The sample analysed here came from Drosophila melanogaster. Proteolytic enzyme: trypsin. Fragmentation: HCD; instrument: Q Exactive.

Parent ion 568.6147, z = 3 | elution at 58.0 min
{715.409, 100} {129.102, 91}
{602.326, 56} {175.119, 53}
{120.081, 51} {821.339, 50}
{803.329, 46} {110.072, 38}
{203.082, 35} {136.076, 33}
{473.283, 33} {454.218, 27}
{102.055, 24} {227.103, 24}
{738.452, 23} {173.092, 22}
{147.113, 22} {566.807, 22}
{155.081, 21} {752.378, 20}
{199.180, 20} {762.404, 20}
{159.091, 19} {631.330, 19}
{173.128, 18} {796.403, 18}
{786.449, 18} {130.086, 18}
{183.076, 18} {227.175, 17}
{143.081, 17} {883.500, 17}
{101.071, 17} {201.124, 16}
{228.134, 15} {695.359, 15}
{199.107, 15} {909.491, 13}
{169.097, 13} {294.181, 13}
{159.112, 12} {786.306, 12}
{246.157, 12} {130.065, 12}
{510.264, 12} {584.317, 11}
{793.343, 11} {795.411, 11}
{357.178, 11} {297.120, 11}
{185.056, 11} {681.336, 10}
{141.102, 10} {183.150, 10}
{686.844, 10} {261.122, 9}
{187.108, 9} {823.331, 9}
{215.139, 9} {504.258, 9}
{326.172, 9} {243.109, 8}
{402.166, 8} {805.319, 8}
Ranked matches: no peptide assigned
Precursor neutral mass: 1702.822 Da